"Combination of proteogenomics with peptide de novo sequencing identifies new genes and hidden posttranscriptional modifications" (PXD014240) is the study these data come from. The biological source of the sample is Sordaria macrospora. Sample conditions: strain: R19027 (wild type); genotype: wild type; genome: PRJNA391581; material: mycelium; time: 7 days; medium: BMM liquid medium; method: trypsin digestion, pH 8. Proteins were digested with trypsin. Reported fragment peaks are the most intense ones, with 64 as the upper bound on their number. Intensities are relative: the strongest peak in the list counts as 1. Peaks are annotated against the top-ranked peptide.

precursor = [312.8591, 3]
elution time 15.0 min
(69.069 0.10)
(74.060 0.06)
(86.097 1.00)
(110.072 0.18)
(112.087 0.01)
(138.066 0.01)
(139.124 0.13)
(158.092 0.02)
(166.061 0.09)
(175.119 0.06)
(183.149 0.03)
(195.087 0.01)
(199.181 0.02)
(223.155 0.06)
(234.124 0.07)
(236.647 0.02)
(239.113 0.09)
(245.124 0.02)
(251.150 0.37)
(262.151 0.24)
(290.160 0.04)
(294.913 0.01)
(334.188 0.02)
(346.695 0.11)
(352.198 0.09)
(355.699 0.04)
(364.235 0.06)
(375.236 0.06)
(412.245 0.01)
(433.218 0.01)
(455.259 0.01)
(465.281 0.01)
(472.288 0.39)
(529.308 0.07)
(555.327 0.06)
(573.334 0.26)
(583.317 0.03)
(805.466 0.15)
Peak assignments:
175.119 y1
262.151 y2
375.236 y3
472.288 y4
236.647 y4++
573.334 y5
355.699 y6++
412.245 y7++
364.235 b3
465.281 b4
158.092 y1-NH3
245.124 y2-NH3
455.259 y4-NH3
555.327 y5-H2O
346.695 y6-H2O++
805.466 y7-H2O
199.181 a2
223.155 int(LH-CO)
239.113 int(HT)
251.150 int(LH)
334.188 int(LHT-H2O)
352.198 int(LHT)
74.060 immonium T
86.097 immonium L/I
110.072 immonium H
112.087 immonium R-NH3
Possible peptides:
1. ILHTPISR (confidence 99%)
Mods: none | Calculated monoisotopic mass: 935.5553 Da | Precursor error: +0.2 ppm | Explained intensity: 85% | Cleavages seen: 7 of 7 | Source protein: Isocitrate dehydrogenase [NAD] subunit 1, mitochondrial (SMACR_01458, A0A8S8ZN47) | Measured neutral mass: 935.555 Da